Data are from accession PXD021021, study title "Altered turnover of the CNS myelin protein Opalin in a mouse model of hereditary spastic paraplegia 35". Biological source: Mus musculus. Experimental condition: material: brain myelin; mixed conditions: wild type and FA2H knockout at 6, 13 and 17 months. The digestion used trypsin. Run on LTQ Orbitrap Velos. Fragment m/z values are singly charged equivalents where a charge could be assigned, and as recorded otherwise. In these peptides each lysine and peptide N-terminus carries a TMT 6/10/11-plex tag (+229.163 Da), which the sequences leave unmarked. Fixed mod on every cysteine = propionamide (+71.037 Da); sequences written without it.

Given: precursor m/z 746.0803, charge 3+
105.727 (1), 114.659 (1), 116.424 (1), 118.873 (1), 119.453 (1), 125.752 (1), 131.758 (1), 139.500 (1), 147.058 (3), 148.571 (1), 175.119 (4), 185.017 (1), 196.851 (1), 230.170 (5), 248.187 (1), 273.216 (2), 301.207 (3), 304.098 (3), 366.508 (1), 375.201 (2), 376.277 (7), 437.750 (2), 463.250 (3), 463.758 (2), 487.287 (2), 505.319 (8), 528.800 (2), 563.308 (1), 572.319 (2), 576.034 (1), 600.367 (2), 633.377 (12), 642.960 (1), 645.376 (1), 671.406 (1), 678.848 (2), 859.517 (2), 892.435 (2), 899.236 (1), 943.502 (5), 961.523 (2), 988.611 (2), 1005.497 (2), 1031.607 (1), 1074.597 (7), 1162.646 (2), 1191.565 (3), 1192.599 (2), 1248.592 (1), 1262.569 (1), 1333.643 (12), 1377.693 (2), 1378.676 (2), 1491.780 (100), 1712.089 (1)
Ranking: {"LTNSQTSLCEILQEK": "firm, 99%"}
Modifications: only the fixed ones
Theoretical neutral mass: 2235.2186 Da
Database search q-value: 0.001
Source protein: Adenylate cyclase type 9 (Adcy9, P51830)
Protein's organism: Mus musculus
Precursor neutral mass: 2235.219 Da
Order taken from the database: L1-S4, Q5-S7, C9-E10
Peak assignments:
105.727 1 n/a
114.659 1 n/a
116.424 1 n/a
118.873 1 n/a
119.453 1 n/a
125.752 1 n/a
131.758 1 n/a
139.500 1 n/a
147.058 3 n/a
148.571 1 n/a
175.119 4 n/a
185.017 1 n/a
196.851 1 n/a
230.170 5 tag ion
248.187 1 n/a
273.216 2 n/a
301.207 3 n/a
304.098 3 n/a
366.508 1 n/a
375.201 2 n/a
376.277 7 y1
437.750 2 n/a
463.250 3 n/a
463.758 2 n/a
487.287 2 n/a
505.319 8 y2
528.800 2 n/a
563.308 1 n/a
572.319 2 n/a
576.034 1 n/a
600.367 2 n/a
633.377 12 y3
642.960 1 n/a
645.376 1 b4
671.406 1 n/a
678.848 2 n/a
859.517 2 n/a
892.435 2 n/a
899.236 1 n/a
943.502 5 b7-H2O
961.523 2 b7
988.611 2 n/a
1005.497 2 n/a
1031.607 1 n/a
1074.597 7 b8
1162.646 2 y7
1191.565 3 n/a
1192.599 2 n/a
1248.592 1 n/a
1262.569 1 n/a
1333.643 12 n/a
1377.693 2 b10
1378.676 2 n/a
1491.780 100 n/a
1712.089 1 n/a